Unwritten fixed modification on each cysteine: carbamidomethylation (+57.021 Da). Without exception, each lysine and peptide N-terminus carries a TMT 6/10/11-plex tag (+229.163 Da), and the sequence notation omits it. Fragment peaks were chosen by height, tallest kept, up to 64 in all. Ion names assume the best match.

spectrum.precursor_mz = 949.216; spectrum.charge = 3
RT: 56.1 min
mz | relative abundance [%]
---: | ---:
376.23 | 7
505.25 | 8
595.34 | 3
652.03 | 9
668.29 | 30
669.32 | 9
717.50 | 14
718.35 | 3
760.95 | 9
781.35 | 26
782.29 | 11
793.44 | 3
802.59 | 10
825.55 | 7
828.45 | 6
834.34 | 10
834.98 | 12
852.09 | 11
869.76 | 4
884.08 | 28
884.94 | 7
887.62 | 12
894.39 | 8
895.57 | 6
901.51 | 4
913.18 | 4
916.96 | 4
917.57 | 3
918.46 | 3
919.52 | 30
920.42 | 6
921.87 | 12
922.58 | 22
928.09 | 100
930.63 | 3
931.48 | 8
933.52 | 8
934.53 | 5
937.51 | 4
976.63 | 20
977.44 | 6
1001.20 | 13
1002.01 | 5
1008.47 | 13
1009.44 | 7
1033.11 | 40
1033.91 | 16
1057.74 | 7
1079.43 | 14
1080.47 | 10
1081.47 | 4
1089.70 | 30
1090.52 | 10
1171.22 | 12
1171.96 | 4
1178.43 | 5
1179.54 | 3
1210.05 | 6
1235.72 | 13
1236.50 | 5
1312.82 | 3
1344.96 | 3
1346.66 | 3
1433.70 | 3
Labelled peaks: 376.23 -> y1; 505.25 -> y2; 595.34 -> b6++; 652.03 -> b7++; 668.29 -> y3; 669.32 -> y3 iso1; 717.50 -> b8++; 760.95 -> b9++; 781.35 -> y4; 782.29 -> y4 iso1; 825.55 -> b10-H2O++; 828.45 -> b3; 834.34 -> b10++; 884.08 -> b11++; 894.39 -> y5; 895.57 -> y5 iso1; 919.52 -> b12++; 976.63 -> b13++; 1008.47 -> y6; 1033.11 -> b14++; 1079.43 -> y7; 1080.47 -> y7 iso1; 1089.70 -> b15++; 1171.22 -> b16++; 1178.43 -> y8; 1179.54 -> y8 iso1; 1235.72 -> b17++ or y17-H2O++; 1433.70 -> b8
Rank 1: QIKPYTLMSM(+15.99)VANLLYEK
Reliability: 0.95
Formula: C122[13C]12H220N25[15N]3O34S2 | Calculated mass: 2844.6102 Da | Explained intensity: 53% | Backbone bonds with an ion: 13 of 17 | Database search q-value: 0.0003 | Protein match: Proteasome subunit beta type-3 (PSMB3, P49720) | Residues: 81-98 | Neutral mass: 2844.626 Da

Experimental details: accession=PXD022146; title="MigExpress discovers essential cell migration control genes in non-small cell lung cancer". The sample comes from Homo sapiens. Experimental condition: material: cultured cells (cell lysate); medium: RPMI with 10% FBS. Enzymatic digestion was performed using trypsin. Note that the data were acquired on Orbitrap Fusion Lumos with CID fragmentation. Low-resolution MS/MS; allow 0.5 m/z on fragment masses.